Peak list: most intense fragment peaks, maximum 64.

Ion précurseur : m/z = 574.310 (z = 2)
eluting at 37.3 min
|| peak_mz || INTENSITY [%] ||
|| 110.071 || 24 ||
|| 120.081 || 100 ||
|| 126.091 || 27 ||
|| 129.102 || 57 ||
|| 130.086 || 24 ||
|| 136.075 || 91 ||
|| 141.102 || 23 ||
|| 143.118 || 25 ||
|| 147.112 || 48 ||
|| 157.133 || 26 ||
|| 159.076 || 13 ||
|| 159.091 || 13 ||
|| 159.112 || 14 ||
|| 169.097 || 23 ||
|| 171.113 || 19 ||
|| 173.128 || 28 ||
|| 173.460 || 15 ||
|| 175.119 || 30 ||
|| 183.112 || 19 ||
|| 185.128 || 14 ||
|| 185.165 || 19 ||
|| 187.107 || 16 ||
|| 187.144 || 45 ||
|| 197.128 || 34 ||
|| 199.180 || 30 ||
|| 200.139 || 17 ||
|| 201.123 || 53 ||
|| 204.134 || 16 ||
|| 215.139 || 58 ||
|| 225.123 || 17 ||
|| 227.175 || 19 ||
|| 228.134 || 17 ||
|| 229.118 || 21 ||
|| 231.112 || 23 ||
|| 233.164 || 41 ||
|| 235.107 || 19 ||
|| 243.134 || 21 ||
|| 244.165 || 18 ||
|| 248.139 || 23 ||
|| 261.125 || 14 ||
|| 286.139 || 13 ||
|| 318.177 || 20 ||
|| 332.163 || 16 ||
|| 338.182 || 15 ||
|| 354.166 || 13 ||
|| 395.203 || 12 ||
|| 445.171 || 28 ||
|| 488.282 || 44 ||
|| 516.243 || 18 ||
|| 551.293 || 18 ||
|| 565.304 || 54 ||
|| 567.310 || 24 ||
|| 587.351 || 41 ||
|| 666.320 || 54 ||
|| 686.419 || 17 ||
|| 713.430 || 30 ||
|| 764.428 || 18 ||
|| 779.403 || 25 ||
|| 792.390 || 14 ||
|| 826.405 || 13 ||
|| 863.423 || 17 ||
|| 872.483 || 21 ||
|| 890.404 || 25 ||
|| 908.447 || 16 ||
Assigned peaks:
147.112	y(1) +K
204.134	y(2) +G
318.177	y(3) +N
488.282	y(5) +GL
587.351	y(6) +V
686.419	y(7) +V
872.483	y(9) +AD
129.102	y(1)-H2O
130.086	y(1)-NH3
187.107	y(2)-NH3
445.171	b(4)-NH3
248.139	a(2)
565.304	prec-H2O^2
286.139	internal ADV
120.081	imm. F
Best candidate: QFADVVGLNGK
Confidence: 0.99
Could also be: none found
Chemical formula: C51H82N14O16
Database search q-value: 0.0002
Neutral mass: 1146.605 Da

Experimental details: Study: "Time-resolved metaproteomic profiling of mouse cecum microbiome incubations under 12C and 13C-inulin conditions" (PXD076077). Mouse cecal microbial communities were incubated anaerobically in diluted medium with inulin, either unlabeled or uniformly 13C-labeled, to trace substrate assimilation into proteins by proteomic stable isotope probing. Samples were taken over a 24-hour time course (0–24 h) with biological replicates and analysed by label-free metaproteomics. Digestion enzyme: trypsin. Which instrument and fragmentation? Orbitrap Fusion and HCD.